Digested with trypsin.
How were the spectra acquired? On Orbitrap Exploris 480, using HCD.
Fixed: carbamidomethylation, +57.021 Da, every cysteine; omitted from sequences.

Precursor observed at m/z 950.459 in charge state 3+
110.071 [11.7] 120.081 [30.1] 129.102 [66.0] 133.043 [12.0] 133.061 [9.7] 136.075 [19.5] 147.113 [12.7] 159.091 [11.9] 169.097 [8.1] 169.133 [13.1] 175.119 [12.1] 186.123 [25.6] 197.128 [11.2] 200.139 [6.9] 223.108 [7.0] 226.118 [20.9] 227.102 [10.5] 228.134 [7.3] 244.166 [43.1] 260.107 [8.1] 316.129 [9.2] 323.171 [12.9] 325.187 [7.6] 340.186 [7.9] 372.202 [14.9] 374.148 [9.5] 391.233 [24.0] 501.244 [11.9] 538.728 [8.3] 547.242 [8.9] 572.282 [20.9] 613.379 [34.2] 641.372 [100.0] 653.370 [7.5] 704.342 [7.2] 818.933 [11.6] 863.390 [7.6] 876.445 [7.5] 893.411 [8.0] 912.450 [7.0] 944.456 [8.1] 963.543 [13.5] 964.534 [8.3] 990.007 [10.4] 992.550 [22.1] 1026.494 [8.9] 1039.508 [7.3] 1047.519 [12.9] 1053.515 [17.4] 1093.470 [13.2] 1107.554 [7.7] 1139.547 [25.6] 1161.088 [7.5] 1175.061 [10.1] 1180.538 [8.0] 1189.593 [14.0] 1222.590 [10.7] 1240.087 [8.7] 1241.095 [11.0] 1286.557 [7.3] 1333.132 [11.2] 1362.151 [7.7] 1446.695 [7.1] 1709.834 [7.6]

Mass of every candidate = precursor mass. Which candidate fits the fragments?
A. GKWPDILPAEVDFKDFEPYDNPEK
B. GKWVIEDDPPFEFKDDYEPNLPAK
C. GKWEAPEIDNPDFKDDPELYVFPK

C; GKWEAPEIDNPDFKDDPELYVFPK. Matched fragment ions of the b and y series: 3 for A, 3 for B and 16 for C.

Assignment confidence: confident, 99%
Fragment matches:
147.113  y1
244.166  y2
391.233  y3
653.370  y5
992.550  y8
1222.590  y10
1709.834  y14
912.450  y15^2+
1139.547  y19^2+
1175.061  y20^2+
186.123  b2
372.202  b3
501.244  b4
572.282  b5
1026.494  b9
1180.538  b20^2+
129.102  y1-H2O
169.097  b2-NH3
863.390  b15-NH3^2+
944.456  parent-H2O^3+
340.186  internal-PEI
120.081  imm F
136.075  imm Y
159.091  imm W